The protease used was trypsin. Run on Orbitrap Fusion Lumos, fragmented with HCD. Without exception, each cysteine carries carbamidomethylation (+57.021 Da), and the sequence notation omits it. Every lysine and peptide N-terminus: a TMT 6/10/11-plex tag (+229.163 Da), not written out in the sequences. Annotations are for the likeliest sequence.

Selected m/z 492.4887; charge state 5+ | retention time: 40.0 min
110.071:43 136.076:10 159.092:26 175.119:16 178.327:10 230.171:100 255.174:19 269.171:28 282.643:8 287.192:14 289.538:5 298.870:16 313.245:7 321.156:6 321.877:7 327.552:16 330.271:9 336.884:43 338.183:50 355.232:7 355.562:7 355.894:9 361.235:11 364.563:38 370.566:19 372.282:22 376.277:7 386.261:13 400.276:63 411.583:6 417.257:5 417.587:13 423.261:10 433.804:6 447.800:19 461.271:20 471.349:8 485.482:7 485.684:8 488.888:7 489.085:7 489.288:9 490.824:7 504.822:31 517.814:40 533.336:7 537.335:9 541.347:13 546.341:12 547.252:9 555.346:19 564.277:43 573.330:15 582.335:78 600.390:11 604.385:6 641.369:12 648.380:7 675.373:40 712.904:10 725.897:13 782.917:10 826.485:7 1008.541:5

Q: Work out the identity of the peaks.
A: 110.071 (imm(H)) | 136.076 (imm(Y)) | 159.092 (imm(W)) | 175.119 (y1) | 230.171 (whole tag) | 269.171 (b3^2) | 282.643 (y4^2) | 287.192 (b1) | 298.870 (b4^3) | 321.156 (y2-NH3) | 336.884 (b5^3) | 338.183 (y2) | 370.566 (b6^3) | 372.282 (a2) | 400.276 (b2) | 447.800 (b4^2) | 461.271 (y5^2) | 471.349 (int(LK)) | 488.888 (precursor-H2O^5) | 489.085 (precursor-NH3^5) | 489.288 (precursor-NH3^5 13C) | 504.822 (b5^2) | 517.814 (y6^2) | 537.335 (b3) | 546.341 (b6-H2O^2) | 547.252 (y4-NH3) | 555.346 (b6^2) | 564.277 (y4) | 573.330 (y7-H2O^2) | 582.335 (y7^2) | 600.390 (int(ELK)) | 641.369 (y11^3) | 648.380 (b7^2) | 675.373 (y8^2) | 712.904 (b8^2) | 725.897 (y9^2) | 782.917 (y10^2)

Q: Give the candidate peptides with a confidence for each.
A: GIHKNTWELKPEYR (secure)

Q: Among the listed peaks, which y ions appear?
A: y1, y2, y4, y5, y6, y7, y8, y9, y10 and y11.

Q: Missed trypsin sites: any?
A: 1, on the C-terminal side of K4.

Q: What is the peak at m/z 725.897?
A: The peak at m/z 725.897 is the ion y9^2, which here means the last 9 residues (TWELKPEYR), charge 2+.